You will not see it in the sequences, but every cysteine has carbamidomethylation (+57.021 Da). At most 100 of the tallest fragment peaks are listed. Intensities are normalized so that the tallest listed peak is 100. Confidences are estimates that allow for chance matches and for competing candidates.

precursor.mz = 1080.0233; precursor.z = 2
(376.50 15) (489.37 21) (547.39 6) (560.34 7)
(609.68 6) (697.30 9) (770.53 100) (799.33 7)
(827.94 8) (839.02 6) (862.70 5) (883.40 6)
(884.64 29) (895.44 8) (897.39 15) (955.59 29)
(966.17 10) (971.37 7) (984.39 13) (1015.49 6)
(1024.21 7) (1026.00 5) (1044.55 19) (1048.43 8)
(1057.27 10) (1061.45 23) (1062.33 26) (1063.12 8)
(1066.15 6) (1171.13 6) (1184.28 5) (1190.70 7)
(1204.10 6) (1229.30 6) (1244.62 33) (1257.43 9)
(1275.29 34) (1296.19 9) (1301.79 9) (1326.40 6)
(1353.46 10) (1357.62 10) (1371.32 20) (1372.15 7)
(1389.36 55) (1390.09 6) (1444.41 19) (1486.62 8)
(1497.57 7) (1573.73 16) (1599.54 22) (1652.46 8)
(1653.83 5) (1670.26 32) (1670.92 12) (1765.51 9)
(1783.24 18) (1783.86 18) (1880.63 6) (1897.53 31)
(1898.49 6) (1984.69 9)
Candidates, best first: {"SGDLAAAESLCEANPLALNSR": "high"}
Theoretical neutral mass: 2158.0324 Da
Mass error: -0.2 ppm
Protein: Ankyrin protein (Os10g0580700, A3C7Q1)
Location: 38-58
Species: Oryza sativa
Observed mass: 2158.032 Da
Peak identities: 489.37 y4+, 560.34 y5+, 697.30 b8-H2O+, 770.53 y7+, 884.64 y8+, 897.39 b10-H2O+, 955.59 y9+, 1057.27 b11-H2O+, 1244.62 y11+, 1257.43 b13-H2O+, 1275.29 b13+, 1357.62 y12+, 1389.36 b14+, 1486.62 b15+, 1573.73 y14+, 1599.54 b16+, 1653.83 b17-NH3+, 1670.92 b17+, 1783.86 b18+, 1984.69 b20+

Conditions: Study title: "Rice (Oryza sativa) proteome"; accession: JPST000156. Sample: Oryza sativa. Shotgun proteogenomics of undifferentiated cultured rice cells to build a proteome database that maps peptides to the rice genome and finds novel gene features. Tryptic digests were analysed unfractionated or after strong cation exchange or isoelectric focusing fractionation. Sample details: material: undifferentiated cultured cells; extract: tryptic digest; fraction: SCX fraction 2. The peptides result from digestion with trypsin. Mass spectrometer used: LTQ Orbitrap. Fragment m/z values are accurate only to about 0.5.